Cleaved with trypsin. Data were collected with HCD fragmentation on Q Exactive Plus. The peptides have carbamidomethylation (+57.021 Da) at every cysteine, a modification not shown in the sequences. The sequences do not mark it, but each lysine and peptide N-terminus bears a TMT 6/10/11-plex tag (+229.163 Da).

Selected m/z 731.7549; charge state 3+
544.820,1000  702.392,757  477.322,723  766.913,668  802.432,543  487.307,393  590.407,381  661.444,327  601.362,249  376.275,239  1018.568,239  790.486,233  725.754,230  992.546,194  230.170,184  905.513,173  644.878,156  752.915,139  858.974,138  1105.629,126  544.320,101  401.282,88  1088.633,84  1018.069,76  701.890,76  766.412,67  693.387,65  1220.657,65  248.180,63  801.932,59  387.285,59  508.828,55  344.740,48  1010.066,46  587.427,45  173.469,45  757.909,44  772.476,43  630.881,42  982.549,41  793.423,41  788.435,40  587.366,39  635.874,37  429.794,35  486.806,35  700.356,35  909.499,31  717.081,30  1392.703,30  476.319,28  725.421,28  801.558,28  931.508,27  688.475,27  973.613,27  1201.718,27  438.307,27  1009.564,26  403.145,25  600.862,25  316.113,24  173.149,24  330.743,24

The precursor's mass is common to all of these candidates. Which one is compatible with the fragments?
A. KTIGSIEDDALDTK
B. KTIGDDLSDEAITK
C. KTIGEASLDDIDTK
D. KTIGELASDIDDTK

B, KTIGDDLSDEAITK. Tally of matched b and y ions: 11 for A, 28 for B, 11 for C and 11 for D.

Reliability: 0.99
Matched peaks:
230.170	intact tag
316.113	internal DEA
344.740	b2 2+
376.275	y1
401.282	b3 2+
403.145	internal SDEA
429.794	b4 2+
477.322	y2
487.307	b5 2+
544.820	b6 2+
587.427	b1
590.407	y3
601.362	b7 2+
635.874	b8-H2O 2+
644.878	b8 2+
661.444	y4
688.475	b2
693.387	b9-H2O 2+
702.392	b9 2+
725.754	p-H2O 3+
757.909	b10-H2O 2+
766.913	b10 2+
772.476	y5-H2O
790.486	y5
793.423	b11-H2O 2+
801.558	b3
802.432	b11 2+
858.974	b12 2+
905.513	y6
909.499	b13 2+
973.613	b5
992.546	y7
1088.633	b6
1105.629	y8
1201.718	b7
1220.657	y9
1392.703	y11